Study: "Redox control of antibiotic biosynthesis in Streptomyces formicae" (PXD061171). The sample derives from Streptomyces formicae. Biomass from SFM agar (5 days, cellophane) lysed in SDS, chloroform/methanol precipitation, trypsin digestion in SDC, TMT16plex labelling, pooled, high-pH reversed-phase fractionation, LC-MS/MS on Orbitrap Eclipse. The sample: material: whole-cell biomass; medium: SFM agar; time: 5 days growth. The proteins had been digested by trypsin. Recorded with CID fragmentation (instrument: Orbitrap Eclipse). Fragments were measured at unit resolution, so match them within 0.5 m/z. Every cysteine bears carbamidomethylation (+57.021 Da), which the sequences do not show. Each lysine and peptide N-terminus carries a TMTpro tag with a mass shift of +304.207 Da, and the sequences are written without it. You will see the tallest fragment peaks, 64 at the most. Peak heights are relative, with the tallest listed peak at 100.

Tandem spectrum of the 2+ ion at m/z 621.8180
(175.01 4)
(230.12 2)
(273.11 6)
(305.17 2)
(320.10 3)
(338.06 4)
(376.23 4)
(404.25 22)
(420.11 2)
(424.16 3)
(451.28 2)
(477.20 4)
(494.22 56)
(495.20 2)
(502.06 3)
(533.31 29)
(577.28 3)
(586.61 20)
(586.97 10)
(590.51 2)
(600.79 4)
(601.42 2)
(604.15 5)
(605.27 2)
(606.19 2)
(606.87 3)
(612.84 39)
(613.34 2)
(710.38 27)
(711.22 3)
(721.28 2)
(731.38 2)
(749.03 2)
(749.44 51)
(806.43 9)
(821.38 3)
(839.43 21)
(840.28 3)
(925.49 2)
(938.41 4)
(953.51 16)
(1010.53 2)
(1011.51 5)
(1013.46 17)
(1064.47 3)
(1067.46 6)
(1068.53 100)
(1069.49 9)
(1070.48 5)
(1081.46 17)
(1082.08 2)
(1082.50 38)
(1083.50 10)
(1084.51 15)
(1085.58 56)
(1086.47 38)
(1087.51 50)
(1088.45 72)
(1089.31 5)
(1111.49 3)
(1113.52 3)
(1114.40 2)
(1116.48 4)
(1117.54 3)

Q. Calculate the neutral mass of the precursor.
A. With 1.00728 as the proton mass, (m/z − 1.00728) × 2 = 1241.621 Da.

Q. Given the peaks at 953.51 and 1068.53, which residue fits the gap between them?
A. The interval measures 115.02 and matches aspartate (D), residue mass 115.03.

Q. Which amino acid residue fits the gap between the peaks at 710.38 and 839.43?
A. Observed difference: 129.05. Matching residue: glutamate (E). Residue mass: 129.04.

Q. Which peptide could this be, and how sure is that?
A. VESEGFDR
Estimated probability: 0.99

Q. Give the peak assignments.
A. b7 (1068.53), y4 (494.22), b4 (749.44), prec-H2O^2 (612.84), b2 (533.31), y6 (710.38), b1 (404.25), y7 (839.43), b6 (953.51), b7 13C (1069.49), b5 (806.43), y2-NH3 (273.11), a1 (376.23), y4-NH3 (477.20), y1 (175.01), y7 13C (840.28), y7-H2O (821.38), y6 13C (711.22), b4-H2O (731.38), y4 13C (495.20), a6 (925.49)

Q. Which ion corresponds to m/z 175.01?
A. At m/z 175.01 the ion is y1, which denotes the last residue (R), charge 1+.

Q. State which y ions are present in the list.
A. y1, y4, y6 and y7.

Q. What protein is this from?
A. Beta-glucosidase (KY5_2472c, A0A291Q6S7), residues 576 to 583.

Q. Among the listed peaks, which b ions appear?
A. b1, b2, b4, b5, b6 and b7.